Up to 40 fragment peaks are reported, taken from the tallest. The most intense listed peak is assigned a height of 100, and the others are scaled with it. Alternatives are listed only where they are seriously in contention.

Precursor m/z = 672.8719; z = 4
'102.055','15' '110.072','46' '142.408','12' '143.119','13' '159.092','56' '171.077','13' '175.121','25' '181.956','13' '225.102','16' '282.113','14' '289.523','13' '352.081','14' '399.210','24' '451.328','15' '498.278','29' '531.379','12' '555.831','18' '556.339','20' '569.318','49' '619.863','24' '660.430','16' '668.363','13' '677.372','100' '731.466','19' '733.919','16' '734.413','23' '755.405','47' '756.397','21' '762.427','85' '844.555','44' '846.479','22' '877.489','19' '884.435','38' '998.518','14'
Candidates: {"(tmtpro)-ILEALHEQDLGPALEWAVSHR": "very strong, 99%"}
Mods: a TMTpro tag on the N-terminus
Monoisotopic mass: 2687.4356 Da
Explained intensity: 76%
Bonds covered: 16 of 20
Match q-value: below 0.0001
Protein match: E3 ubiquitin-protein transferase RMND5B (Rmnd5b, Q91YQ7)
Neutral mass: 2687.458 Da
Peak identities: [(175.121, "y1"), (399.210, "y3"), (498.278, "y4"), (569.318, "y5"), (755.405, "y6"), (884.435, "y7"), (668.363, "y12^2+"), (531.379, "b2"), (660.430, "b3"), (731.466, "b4"), (844.555, "b5"), (555.831, "b7^2+"), (619.863, "b8^2+"), (677.372, "b9^2+"), (733.919, "b10^2+"), (762.427, "b11^2+"), (846.479, "b13^2+"), (102.055, "Imm-E"), (110.072, "Imm-H"), (159.092, "Imm-W")]

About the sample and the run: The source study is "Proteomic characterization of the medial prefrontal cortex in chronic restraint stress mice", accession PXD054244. The sample comes from Mus musculus. Experimental condition: material: medial prefrontal cortex. enzyme=trypsin. The experiment used Orbitrap Fusion Lumos as its mass spectrometer.